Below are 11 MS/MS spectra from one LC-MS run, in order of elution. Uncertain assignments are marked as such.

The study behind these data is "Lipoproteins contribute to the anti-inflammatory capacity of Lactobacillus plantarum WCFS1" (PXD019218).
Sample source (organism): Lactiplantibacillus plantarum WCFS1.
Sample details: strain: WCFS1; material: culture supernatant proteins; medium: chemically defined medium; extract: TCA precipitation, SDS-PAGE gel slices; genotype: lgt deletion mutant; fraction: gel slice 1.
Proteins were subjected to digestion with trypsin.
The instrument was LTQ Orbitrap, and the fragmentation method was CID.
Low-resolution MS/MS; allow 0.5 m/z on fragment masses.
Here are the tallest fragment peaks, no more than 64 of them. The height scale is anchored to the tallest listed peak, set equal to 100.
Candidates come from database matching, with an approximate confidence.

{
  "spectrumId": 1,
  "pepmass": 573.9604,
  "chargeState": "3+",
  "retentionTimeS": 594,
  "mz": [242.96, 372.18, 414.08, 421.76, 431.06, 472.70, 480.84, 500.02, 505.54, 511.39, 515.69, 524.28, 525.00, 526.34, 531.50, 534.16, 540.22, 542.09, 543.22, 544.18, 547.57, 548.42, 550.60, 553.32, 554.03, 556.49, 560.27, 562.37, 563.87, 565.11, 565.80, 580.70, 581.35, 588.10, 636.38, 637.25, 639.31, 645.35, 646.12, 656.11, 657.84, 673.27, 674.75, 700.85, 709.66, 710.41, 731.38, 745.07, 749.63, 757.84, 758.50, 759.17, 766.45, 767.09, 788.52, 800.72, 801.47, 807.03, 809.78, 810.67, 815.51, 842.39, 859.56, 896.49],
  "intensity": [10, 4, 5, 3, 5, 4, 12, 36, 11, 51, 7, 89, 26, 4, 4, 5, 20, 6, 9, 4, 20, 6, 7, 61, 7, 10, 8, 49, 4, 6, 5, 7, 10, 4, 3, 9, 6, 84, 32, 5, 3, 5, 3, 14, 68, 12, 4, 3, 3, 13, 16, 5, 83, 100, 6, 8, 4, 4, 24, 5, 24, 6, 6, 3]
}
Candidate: TSNQEISTANGSKVQR, very strong, 99%
PTMs: none
Calculated mass: 1718.8547 Da
Bonds covered: 8 of 15
Precursor neutral mass: 1718.859 Da
Residues whose order the peaks leave open: N3-Q4, N10-R16
Matched peaks:
- 480.84: y9 2+
- 511.39: y14 3+
- 543.22: b5-NH3 or b11-H2O 2+
- 560.27: b5
- 645.35: y12 2+
- 673.27: b6
- 709.66: y13 2+ or b14 2+
- 766.45: y14 2+
- 788.52: y7
- 809.78: y15 2+
- 859.56: y8

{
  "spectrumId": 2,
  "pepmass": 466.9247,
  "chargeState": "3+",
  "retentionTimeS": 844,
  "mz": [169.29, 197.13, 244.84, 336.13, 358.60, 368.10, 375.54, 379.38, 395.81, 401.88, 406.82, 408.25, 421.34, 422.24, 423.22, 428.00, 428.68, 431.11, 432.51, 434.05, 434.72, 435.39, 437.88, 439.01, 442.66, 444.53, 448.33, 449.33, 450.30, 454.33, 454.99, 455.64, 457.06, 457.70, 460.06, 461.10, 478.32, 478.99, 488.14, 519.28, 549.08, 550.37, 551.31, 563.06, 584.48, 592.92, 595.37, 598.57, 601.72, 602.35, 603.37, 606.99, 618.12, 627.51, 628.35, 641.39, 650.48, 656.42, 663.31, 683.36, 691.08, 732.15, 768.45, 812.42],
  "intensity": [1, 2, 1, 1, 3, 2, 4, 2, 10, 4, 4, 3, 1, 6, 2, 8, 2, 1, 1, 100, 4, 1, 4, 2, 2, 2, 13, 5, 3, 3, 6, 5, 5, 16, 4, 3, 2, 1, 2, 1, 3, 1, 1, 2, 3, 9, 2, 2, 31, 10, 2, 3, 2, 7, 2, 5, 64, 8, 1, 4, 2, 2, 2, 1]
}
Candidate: VPTQQEIDKNVK, strong, 90%
PTMs: none
Calculated mass: 1397.7514 Da
Bonds covered: 3 of 11
Precursor neutral mass: 1397.752 Da
Residues whose order the peaks leave open: T3-E6, I7-K12
Matched peaks:
- 395.81: y10-H2O 3+
- 408.25: b4-H2O
- 428.00: y11-H2O 3+
- 434.05: y11 3+
- 592.92: y10-H2O 2+
- 601.72: y10 2+
- 650.48: y11 2+
- 683.36: b6

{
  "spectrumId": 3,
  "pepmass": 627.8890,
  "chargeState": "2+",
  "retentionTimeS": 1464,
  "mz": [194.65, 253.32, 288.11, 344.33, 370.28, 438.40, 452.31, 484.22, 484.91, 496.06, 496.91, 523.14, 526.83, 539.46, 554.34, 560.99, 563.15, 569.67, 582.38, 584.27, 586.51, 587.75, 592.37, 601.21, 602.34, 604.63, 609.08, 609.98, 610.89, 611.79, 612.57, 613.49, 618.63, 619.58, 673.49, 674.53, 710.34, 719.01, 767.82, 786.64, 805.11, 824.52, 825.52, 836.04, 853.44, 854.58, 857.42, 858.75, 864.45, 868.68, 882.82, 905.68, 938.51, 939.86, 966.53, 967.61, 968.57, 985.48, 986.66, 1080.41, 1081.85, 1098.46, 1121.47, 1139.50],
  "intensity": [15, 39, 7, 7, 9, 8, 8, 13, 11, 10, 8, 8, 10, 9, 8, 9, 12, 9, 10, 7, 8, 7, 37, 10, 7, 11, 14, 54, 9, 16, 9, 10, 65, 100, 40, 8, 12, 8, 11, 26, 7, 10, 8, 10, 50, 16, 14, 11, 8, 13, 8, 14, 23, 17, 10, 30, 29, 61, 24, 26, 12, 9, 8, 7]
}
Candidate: IRQALSLAINR, very strong, 99%
PTMs: none
Calculated mass: 1253.7568 Da
Bonds covered: 8 of 10
Precursor neutral mass: 1253.763 Da
Residues whose order the peaks leave open: I1-R2, L7-A8
Matched peaks:
- 370.28: a3
- 452.31: b4-NH3
- 554.34: a5
- 582.38: b5
- 586.51: y5
- 618.63: prec-H2O 2+
- 673.49: y6
- 674.53: y6 13C
- 786.64: y7
- 853.44: b8
- 854.58: b8 13C
- 857.42: y8
- 966.53: b9
- 985.48: y9
- 986.66: y9 13C
- 1080.41: b10

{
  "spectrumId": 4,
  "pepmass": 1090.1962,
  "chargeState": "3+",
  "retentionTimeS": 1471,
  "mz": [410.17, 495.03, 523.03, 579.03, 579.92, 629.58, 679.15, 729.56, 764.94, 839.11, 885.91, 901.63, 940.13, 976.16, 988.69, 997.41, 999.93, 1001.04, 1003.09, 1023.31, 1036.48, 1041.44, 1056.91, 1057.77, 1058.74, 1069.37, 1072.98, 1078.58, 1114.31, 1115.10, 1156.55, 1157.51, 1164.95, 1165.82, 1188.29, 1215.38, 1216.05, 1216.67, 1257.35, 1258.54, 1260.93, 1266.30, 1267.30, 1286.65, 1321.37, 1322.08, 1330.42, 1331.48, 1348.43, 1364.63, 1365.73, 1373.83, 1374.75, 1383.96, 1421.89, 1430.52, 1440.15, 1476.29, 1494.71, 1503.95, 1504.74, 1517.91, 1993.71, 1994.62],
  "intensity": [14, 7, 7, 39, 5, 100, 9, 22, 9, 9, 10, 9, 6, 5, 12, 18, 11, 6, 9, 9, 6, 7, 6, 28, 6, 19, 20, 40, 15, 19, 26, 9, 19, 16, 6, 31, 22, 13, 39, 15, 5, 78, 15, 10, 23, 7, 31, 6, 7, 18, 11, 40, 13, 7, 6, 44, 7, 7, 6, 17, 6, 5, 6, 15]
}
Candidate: YVM[Oxidation]ISQTTTNDNNNQATVTPASGSYKFTAK, very strong, 99%
PTMs: oxidation on M3
Calculated mass: 3267.5354 Da
Bonds covered: 18 of 29
Precursor neutral mass: 3267.567 Da
Residues whose order the peaks leave open: Y1-V2, N14-Q15, P20-A21, G23-K30
Matched peaks:
- 410.17: b3
- 495.03: y9 2+
- 523.03: b4
- 579.03: y11 2+
- 629.58: y12 2+
- 679.15: y13 2+
- 729.56: y14 2+
- 764.94: y15 2+
- 885.91: y17 2+
- 901.63: y8
- 988.69: y9
- 997.41: b18-H2O 2+ or y28-NH3 3+
- 999.93: y19 2+
- 1003.09: y28 3+
- 1041.44: b9
- 1056.91: b19 2+
- 1057.77: y20 2+
- 1114.31: y21 2+
- 1156.55: y11
- 1157.51: y11 13C
- 1164.95: y22 2+
- 1215.38: y23 2+
- 1266.30: y24 2+
- 1321.37: y25-H2O 2+
- 1330.42: y25 2+
- 1364.63: y26-H2O 2+
- 1373.83: y26 2+
- 1430.52: y27 2+
- 1494.71: y28-H2O 2+
- 1503.95: y28 2+

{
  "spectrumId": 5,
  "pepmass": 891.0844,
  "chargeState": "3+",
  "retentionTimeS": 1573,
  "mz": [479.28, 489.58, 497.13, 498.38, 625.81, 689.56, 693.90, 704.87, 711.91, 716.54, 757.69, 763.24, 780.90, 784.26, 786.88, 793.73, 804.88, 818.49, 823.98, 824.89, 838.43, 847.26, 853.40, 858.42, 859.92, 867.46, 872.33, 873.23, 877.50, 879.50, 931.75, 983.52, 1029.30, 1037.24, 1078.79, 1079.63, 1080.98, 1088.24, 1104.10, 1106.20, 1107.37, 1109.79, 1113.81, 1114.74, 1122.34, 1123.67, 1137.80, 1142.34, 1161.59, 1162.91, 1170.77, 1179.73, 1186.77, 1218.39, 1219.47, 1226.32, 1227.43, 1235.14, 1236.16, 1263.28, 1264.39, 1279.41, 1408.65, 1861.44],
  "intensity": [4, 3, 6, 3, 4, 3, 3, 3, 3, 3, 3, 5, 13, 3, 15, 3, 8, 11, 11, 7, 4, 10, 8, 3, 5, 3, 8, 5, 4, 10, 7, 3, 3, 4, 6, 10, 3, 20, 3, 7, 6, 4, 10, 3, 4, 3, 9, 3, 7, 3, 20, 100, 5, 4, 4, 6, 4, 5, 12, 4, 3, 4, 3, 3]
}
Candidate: no peptide assigned
Precursor neutral mass: 2670.231 Da

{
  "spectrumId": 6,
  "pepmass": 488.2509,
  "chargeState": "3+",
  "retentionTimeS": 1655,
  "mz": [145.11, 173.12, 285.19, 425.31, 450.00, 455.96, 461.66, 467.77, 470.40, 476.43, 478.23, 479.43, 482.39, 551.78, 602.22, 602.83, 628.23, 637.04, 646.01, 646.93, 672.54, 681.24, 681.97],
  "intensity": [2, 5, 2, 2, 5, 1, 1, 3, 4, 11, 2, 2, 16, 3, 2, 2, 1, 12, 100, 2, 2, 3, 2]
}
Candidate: TASTFYVEFNRK, strong, 90%
PTMs: none
Calculated mass: 1461.7252 Da
Bonds covered: 3 of 11
Precursor neutral mass: 1461.731 Da
Residues whose order the peaks leave open: S3-T4, F5-K12
Matched peaks:
- 173.12: b2
- 285.19: y2-H2O
- 482.39: prec-H2O 3+
- 551.78: y8 2+
- 637.04: y10-H2O 2+
- 646.01: y10 2+
- 681.24: y11 2+

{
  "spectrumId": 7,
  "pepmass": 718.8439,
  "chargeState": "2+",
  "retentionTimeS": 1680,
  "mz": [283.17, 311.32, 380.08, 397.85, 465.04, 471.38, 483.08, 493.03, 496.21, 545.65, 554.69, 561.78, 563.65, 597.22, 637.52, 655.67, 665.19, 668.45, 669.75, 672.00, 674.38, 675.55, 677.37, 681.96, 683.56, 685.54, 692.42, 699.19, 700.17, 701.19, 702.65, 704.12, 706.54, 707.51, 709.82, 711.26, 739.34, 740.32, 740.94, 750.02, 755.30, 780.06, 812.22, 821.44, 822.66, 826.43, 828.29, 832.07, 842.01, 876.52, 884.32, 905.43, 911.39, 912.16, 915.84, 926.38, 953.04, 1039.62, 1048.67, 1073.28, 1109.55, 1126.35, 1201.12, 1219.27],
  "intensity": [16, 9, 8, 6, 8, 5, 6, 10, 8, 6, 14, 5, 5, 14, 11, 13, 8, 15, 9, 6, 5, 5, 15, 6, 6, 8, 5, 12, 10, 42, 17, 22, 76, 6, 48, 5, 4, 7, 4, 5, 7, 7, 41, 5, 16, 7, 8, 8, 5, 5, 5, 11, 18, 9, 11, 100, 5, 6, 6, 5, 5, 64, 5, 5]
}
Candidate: YFSLNGSATYDAK, very strong, 99%
PTMs: none
Calculated mass: 1435.6620 Da
Bonds covered: 9 of 12
Precursor neutral mass: 1435.673 Da
Residues whose order the peaks leave open: Y10-K13
Matched peaks:
- 283.17: a2
- 311.32: b2
- 380.08: b3-H2O
- 483.08: a4
- 493.03: b4-H2O
- 496.21: y4
- 554.69: y11-H2O 2+
- 597.22: y5
- 637.52: y12 2+
- 665.19: b6-NH3
- 668.45: y6
- 709.82: prec-H2O 2+
- 755.30: y7
- 812.22: y8
- 926.38: y9
- 1039.62: y10
- 1109.55: y11-NH3
- 1126.35: y11

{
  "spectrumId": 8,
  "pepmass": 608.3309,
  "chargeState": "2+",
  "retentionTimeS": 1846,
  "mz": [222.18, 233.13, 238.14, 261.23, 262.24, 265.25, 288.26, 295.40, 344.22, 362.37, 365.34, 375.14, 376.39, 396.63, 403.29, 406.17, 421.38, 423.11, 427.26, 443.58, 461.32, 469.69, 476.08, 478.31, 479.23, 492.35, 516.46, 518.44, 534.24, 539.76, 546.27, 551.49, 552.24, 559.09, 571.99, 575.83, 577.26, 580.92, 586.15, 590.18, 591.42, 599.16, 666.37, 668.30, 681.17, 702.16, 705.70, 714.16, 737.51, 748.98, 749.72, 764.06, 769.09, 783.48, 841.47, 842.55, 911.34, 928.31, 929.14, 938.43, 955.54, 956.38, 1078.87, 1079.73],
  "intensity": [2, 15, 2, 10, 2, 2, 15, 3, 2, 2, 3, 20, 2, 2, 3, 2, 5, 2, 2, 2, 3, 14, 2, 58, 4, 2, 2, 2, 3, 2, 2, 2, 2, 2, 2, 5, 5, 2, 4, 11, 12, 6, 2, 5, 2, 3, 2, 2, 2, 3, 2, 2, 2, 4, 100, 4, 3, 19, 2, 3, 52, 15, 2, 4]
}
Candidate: FINPNNLDLR, strong, 90%
PTMs: none
Calculated mass: 1214.6408 Da
Bonds covered: 5 of 9
Precursor neutral mass: 1214.647 Da
Residues whose order the peaks leave open: F1-I2, P4-N6, L9-R10
Matched peaks:
- 233.13: a2
- 261.23: b2
- 288.26: y2
- 375.14: b3
- 403.29: y3
- 421.38: y7 2+
- 478.31: y8 2+
- 516.46: y4
- 841.47: y7
- 842.55: y7 13C
- 928.31: b8
- 929.14: b8 13C
- 938.43: y8-NH3
- 955.54: y8
- 956.38: y8 13C

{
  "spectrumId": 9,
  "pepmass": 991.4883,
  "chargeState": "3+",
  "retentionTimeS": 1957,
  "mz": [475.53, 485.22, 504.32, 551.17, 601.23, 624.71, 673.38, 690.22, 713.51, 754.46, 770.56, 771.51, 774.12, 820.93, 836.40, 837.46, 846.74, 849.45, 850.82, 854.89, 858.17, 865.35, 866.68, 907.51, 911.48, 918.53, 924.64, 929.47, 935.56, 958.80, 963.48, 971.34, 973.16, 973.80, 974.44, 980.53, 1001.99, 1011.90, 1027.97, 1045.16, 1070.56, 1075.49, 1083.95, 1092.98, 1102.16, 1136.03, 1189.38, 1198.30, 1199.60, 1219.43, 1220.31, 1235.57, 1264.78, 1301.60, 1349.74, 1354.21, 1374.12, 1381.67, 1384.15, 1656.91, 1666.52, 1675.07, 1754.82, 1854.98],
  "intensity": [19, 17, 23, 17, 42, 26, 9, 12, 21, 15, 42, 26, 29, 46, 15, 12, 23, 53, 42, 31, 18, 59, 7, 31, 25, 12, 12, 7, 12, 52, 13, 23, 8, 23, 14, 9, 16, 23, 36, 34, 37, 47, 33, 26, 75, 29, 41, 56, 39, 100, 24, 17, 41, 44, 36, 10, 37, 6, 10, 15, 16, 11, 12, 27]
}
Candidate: VDLSKFDISTM[Oxidation]TGQTITM[Oxidation]SNPNIGNQK, strong, 90%
PTMs: oxidation on M11 and oxidation on M18
Calculated mass: 2971.4267 Da
Bonds covered: 11 of 26
Precursor neutral mass: 2971.443 Da
Residues whose order the peaks leave open: D2-F6, D7-I8, S9-T15, N22-N25, Q26-K27
Matched peaks:
- 673.38: y6
- 690.22: b6
- 770.56: y7 or b14 2+
- 820.93: b15 2+
- 866.68: y8-H2O
- 918.53: b8
- 958.80: y26 3+
- 971.34: y9
- 1027.97: y19 2+
- 1045.16: b19 2+
- 1092.98: b20-H2O 2+
- 1102.16: b20 2+
- 1219.43: y11
- 1220.31: y11 13C
- 1235.57: b11-H2O
- 1349.74: b25 2+
- 1854.98: b17

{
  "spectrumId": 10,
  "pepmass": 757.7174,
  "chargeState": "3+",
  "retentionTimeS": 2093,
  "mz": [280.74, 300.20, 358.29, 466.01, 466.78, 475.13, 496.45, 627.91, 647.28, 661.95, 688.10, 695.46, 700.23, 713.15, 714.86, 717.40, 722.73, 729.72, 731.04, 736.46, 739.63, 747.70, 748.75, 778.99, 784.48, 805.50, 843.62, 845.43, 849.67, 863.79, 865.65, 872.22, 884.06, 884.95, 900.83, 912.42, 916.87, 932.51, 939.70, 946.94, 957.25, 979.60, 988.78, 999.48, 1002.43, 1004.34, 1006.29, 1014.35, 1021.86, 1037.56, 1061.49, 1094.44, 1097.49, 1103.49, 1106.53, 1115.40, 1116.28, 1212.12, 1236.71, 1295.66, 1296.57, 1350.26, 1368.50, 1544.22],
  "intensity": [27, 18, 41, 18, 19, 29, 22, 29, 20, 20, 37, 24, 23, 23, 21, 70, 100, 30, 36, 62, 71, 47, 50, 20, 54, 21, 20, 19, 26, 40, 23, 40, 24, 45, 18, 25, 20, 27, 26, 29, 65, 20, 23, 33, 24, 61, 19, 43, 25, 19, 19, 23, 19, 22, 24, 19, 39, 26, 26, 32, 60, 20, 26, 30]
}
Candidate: NNEGDAVVINANYAVQAGLNPK, strong, 90%
PTMs: none
Calculated mass: 2270.1291 Da
Bonds covered: 9 of 21
Precursor neutral mass: 2270.130 Da
Residues whose order the peaks leave open: E3-V7, V8-I9, N10-A11, N12-Y13, A14-Q16, A17-G18, P21-K22
Matched peaks:
- 300.20: y6 2+
- 358.29: y3
- 688.10: b13 2+
- 700.23: b7
- 900.83: b18 2+
- 912.42: b9
- 957.25: b19 2+ or y19 2+
- 1014.35: b20 2+
- 1021.86: y20 2+
- 1097.49: b11

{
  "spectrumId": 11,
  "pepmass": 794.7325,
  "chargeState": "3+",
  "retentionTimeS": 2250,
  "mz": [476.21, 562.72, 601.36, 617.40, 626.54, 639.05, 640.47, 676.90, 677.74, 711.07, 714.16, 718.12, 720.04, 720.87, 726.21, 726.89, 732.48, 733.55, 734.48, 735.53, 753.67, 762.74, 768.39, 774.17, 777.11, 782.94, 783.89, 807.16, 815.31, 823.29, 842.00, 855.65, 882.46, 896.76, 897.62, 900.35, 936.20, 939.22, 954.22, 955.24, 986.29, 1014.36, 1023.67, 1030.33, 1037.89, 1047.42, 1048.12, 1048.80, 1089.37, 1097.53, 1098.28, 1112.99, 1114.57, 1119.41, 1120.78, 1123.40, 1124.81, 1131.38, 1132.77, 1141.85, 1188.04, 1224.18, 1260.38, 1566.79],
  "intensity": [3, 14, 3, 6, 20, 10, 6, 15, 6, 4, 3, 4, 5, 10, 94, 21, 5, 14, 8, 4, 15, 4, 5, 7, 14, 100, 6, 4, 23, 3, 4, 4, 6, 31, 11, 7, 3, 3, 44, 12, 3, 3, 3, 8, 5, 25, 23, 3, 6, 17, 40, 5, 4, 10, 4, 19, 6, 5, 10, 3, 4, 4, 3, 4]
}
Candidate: TSTWDYYITKPSWNPNAPLK, very strong, 99%
PTMs: none
Calculated mass: 2381.1692 Da
Bonds covered: 9 of 19
Precursor neutral mass: 2381.176 Da
Residues whose order the peaks leave open: T1-S2, P11-N14, P15-K20
Matched peaks:
- 476.21: b4
- 562.72: y10 2+
- 626.54: y11 2+
- 639.05: y6
- 676.90: y12 2+
- 726.21: a6 or y18-H2O 3+
- 733.55: y13 2+
- 815.31: b13 2+ or y14 2+
- 896.76: y15 2+
- 954.22: y16 2+
- 1030.33: b8
- 1047.42: y17 2+
- 1097.53: y18 2+
- 1123.40: y10
- 1131.38: b9